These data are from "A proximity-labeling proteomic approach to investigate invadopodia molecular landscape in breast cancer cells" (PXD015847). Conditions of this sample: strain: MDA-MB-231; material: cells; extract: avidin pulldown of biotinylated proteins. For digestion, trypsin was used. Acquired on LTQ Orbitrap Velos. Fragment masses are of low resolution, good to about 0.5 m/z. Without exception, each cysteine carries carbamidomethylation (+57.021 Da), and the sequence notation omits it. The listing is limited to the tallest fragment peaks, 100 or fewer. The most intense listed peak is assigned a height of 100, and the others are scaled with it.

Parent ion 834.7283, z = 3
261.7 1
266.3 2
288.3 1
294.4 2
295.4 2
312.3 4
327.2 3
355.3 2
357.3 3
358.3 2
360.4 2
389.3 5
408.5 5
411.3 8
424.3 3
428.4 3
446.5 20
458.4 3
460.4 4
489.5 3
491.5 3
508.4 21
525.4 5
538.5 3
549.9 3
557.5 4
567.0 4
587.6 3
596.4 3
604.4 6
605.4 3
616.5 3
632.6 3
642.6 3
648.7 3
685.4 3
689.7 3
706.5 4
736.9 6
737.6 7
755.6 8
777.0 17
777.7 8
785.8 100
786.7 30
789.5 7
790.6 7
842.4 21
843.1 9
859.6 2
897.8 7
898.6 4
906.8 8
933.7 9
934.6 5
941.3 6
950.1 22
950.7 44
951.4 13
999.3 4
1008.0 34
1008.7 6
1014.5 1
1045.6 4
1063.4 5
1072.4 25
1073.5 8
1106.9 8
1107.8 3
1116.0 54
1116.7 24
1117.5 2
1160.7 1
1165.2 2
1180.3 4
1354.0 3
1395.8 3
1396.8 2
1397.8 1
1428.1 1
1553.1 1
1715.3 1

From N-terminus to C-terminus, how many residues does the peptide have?
Length: 24 residues.

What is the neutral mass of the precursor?
First m/z − 1.00728, then × 3: 2501.163 Da.

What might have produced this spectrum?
{"GSKSEDSELPPQTASEAPSEGSRR": "99%"}

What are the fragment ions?
360.4 b(4), 538.5 y(10)++, 736.9 y(14)++, 777.0 b(23)+++ or y(15)-NH3++, 785.8 y(15)++, 842.4 y(8)-NH3 or y(16)++, 906.8 y(17)++ or b(18)++, 933.7 b(9), 934.6 b(9) isotope, 950.1 y(18)++ or b(19)++, 1008.0 y(19)++, 1072.4 y(20)++, 1116.0 y(21)++

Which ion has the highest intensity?
You are looking at y(15)++ at m/z 785.8, which corresponds to the last 15 residues (PPQTASEAPSEGSRR), charge 2+.